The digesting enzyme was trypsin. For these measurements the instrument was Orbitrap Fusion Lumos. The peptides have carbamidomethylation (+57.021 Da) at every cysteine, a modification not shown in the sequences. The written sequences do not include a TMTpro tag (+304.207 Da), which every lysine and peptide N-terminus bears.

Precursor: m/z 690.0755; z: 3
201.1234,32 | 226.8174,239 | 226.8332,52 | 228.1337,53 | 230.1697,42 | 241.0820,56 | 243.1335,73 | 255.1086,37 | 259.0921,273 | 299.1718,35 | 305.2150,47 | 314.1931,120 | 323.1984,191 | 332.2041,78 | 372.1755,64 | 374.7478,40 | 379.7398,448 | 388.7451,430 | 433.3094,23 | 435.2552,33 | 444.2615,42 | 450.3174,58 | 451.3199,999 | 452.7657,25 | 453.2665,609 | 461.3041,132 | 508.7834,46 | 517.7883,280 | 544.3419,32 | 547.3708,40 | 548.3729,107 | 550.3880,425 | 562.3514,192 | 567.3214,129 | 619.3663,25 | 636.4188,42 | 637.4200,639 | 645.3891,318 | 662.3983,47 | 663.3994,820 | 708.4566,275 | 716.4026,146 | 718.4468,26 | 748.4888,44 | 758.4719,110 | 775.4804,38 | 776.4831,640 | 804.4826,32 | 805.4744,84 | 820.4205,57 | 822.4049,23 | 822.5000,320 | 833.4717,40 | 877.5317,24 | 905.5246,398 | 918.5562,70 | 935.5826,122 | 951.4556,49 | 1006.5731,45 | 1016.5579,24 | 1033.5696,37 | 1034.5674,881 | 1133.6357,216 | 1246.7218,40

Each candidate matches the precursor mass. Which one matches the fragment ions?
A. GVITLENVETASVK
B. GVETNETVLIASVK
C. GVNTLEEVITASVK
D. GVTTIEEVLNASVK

D: GVTTIEEVLNASVK.

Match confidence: 99%
Peak labels:
201.1234	int VT
228.1337	int LN
241.0820	int EE-H2O
243.1335	int IE
259.0921	int EE
299.1718	int LNA
305.2150	tag ion
372.1755	int IEE
433.3094	a2
451.3199	y1
461.3041	b2
544.3419	b3-H2O
550.3880	y2
562.3514	b3
637.4200	y3
645.3891	b4-H2O
663.3994	b4
708.4566	y4
748.4888	a5
758.4719	b5-H2O
776.4831	b5
804.4826	y5-H2O
805.4744	y5-NH3
822.5000	y5
877.5317	a6
905.5246	b6
918.5562	y6-NH3
935.5826	y6
1006.5731	a7
1016.5579	b7-H2O
1034.5674	b7
1133.6357	b8
1246.7218	b9